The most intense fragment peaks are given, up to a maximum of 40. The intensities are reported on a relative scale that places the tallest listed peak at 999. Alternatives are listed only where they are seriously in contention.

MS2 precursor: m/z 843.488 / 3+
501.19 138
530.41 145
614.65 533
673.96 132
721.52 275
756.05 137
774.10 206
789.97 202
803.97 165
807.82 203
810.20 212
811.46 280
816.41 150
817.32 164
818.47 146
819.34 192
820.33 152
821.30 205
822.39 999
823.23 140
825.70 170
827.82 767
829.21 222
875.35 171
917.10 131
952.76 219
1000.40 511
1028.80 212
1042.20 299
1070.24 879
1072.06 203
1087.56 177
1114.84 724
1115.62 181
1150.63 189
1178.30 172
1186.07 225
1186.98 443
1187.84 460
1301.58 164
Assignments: 827.82 = y11^2+, 1114.84 = y6 or y16^2+, 614.65 = y7^2+, 1000.40 = b14^2+, 721.52 = y9^2+, 952.76 = y13^2+, 1028.80 = b15^2+, 1087.56 = b8, 875.35 = b6, 1301.58 = b10, 530.41 = y3, 501.19 = y5^2+, 756.05 = b12-18^2+
Best match: [+229.1629]-APNISM[+31.9898]PDVDLNLK[+229.1629]GPK[+229.1629] (0.85)
PTMs: a TMT 6/10/11-plex tag on the N-terminus, dioxidation on M6, a TMT 6/10/11-plex tag on K14 and a TMT 6/10/11-plex tag on K17
Elemental formula: C103[13C]12H193N24[15N]3O33S
Calculated monoisotopic mass: 2527.4288 Da
Matched intensity: 37%
Bond coverage: 7 of 16
Precursor neutral mass: 2527.442 Da
Residues the ladder does not order: A1-I4, S5-M6, P7-D8, V9-D10, L11-N12, L13-K14, P16-K17

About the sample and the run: Taxonomy: Homo sapiens. Cleaved with trypsin. Recorded with CID fragmentation (instrument: Orbitrap Fusion Lumos). Fragment masses are of low resolution, good to about 0.5 m/z.